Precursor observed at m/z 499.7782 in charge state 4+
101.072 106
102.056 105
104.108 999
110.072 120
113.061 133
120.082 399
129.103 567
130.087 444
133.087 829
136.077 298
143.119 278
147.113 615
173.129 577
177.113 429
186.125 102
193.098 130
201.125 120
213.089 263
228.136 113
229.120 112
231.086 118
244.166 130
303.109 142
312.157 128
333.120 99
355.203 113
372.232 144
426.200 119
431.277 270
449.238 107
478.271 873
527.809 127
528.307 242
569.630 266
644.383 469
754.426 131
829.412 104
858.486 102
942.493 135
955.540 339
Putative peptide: LNLRGC(cam)EVVPDVNVAGRK - 90%
Modifications: carbamidomethylation on C6; Elemental formula: C84H146N28O26S; Theoretical neutral mass: 1995.0684 Da; Precursor mass error: +7.7 ppm; From protein: Fermitin family homolog 1 (FERMT1, Q9BQL6); Location: 418-435; Taxon: Homo sapiens; Neutral mass: 1995.084 Da; Order not shown by the fragments: L1-N2, L3-V8, N13-V14, A15-R17
Fragment annotation: y9^2+ = 478.271, y1 = 147.113, y1-H2O = 129.103, y6 = 644.383, y1-NH3 = 130.087, y9 = 955.540, y4 = 431.277, y7^2+ = 372.232, b8 = 942.493, internal VPD = 312.157, y10^2+ = 527.809, internal PDVN = 426.200, b2 = 228.136, immonium E = 102.056, y8 = 858.486

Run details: The sample comes from Homo sapiens. Sample details: material: colorectal tissue, microdissected cells (FFPE); clinical group: cancer. The protein sample was treated with trypsin for digestion. Fragmentation method: HCD.